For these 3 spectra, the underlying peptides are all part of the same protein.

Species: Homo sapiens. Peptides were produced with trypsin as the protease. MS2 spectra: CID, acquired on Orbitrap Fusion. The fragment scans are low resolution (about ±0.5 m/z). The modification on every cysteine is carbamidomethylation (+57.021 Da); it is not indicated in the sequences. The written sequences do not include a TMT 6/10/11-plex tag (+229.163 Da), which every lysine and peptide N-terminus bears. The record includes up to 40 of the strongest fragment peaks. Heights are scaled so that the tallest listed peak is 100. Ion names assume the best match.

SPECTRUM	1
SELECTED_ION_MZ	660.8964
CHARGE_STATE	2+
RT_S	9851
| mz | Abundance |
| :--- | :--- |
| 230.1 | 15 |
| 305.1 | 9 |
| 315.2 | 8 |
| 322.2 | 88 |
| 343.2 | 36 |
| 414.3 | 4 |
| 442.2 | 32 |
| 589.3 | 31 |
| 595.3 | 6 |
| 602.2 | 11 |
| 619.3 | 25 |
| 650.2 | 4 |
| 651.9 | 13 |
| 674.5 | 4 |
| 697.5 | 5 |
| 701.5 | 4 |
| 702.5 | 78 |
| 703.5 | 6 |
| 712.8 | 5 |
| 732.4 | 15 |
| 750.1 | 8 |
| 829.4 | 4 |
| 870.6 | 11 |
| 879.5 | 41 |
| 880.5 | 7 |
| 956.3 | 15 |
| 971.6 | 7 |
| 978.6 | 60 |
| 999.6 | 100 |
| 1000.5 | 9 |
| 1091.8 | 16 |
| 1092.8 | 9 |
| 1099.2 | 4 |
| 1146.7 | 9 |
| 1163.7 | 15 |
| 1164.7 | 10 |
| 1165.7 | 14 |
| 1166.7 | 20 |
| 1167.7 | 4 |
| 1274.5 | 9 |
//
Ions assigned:
  322.2 y2 +FR
  619.3 y5 +PAE
  732.4 y6 +I
  879.5 y7 +F
  978.6 y8 +V
  343.2 b1 +L
  442.2 b2 +V
  589.3 b3 +F
  702.5 b4 +I
  870.6 b6 +PA
  999.6 b7 +E
  1146.7 b8 +F
  305.1 y2-NH3
  315.2 a1
  414.3 a2
  674.5 a4
  971.6 a7
  651.9 prec-H2O^2
  703.5 b4+i
  880.5 y7+i
  1000.5 b7+i
Interpretation: LVFIPAEFR
Confidence in the match: 0.99
Runners-up: nothing close

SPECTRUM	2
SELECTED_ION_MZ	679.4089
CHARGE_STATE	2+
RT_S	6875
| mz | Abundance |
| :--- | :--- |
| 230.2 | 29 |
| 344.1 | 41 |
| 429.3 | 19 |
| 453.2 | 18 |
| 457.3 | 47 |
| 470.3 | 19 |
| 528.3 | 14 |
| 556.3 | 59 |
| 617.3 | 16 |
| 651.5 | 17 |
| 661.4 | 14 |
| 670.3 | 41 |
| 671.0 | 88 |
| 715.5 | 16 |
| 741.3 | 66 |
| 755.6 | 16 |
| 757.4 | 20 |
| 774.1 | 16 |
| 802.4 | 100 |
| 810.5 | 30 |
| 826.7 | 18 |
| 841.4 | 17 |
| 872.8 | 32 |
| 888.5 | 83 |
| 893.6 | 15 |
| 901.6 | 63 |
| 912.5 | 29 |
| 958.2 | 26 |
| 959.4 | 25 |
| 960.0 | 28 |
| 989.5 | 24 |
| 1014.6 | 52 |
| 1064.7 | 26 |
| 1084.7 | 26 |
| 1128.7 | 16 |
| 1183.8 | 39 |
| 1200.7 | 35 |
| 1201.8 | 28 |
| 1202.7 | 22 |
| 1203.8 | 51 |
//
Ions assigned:
  470.3 y4
  617.3 y5 +F
  802.4 y7 +GQ
  901.6 y8 +V
  1014.6 y9 +L
  344.1 b1 +N
  457.3 b2 +L
  556.3 b3 +V
  741.3 b5 +GQ
  888.5 b6 +F
  1084.7 b8 +PV
  1183.8 b9 +V
  453.2 y4-NH3
  429.3 a2
  528.3 a3
  670.3 prec-H2O^2
Interpretation: NLVGQFPVVR
Confidence in the match: 0.99
Runners-up: nothing close

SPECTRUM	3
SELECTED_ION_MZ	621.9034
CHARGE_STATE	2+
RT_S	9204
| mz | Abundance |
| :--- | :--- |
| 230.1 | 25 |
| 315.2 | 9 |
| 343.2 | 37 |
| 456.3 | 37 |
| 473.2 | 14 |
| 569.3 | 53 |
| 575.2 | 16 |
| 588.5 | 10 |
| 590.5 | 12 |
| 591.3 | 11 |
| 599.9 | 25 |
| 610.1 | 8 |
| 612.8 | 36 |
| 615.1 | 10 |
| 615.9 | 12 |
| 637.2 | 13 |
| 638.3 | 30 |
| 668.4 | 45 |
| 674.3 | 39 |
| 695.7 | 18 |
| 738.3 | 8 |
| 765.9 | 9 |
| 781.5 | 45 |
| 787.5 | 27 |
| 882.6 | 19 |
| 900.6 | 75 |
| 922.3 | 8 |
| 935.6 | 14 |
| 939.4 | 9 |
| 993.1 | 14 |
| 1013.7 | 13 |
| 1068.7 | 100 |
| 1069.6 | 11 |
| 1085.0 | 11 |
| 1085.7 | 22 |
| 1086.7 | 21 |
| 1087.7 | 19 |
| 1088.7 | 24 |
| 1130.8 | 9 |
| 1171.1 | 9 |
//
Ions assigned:
  575.2 y5
  674.3 y6 +V
  787.5 y7 +I
  900.6 y8 +L
  343.2 b1 +L
  456.3 b2 +L
  569.3 b3 +I
  668.4 b4 +V
  781.5 b5 +L
  882.6 b6 +T
  1068.7 b8 +AD
  935.6 b7-H2O
  315.2 a1
  612.8 prec-H2O^2
  1069.6 b8+i
Interpretation: LLIVLTADR
Confidence in the match: 0.99
Runners-up: nothing close

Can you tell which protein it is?
Collagen alpha-3(VI) chain (COL6A3, P12111).